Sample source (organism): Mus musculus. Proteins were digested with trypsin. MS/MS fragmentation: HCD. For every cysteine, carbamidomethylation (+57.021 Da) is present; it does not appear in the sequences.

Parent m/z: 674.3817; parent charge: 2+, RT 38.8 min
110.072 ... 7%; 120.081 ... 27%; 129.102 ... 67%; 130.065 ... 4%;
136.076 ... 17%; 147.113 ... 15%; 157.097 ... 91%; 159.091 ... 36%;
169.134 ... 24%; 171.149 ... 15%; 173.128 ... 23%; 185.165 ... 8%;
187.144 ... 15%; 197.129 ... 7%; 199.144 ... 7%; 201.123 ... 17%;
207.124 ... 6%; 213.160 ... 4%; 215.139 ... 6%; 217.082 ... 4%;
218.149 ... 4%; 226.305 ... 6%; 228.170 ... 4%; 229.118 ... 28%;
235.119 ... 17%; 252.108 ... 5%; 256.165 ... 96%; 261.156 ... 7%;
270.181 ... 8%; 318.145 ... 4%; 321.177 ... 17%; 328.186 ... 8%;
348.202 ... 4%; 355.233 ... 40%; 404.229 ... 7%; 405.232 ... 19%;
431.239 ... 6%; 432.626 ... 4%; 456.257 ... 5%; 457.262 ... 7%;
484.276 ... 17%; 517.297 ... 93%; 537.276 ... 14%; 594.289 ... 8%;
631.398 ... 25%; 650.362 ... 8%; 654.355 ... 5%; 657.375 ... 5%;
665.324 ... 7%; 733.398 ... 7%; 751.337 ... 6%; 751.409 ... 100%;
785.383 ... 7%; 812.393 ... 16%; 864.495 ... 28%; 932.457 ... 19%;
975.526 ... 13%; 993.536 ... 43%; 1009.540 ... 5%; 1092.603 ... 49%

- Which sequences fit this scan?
    (carb)-LVVELPHPVSSK (prob. 90%)

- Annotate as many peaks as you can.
  110.072 → immonium H
129.102 → a1
147.113 → y1
157.097 → b1
169.134 → internal PV-28
171.149 → internal VV-28
197.129 → internal PV
199.144 → internal VV
201.123 → internal VE-28
207.124 → internal PH-28
228.170 → a2
229.118 → internal VE
235.119 → internal PH
256.165 → b2
321.177 → y3
328.186 → internal VVE
348.202 → internal LPH
355.233 → b3
431.239 → internal PHPV
484.276 → b4
517.297 → y5
654.355 → y6
733.398 → y7-18
751.409 → y7
864.495 → y8
975.526 → y9-18
993.536 → y9
1092.603 → y10

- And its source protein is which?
  Prostaglandin reductase-3 (Ptgr3, Q8BGC4), residues 365 to 376.

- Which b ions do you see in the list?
  b1, b2, b3 and b4.

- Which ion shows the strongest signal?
  Assignment for m/z 751.409: y7, i.e. the last 7 residues (PHPVSSK), charge 1+.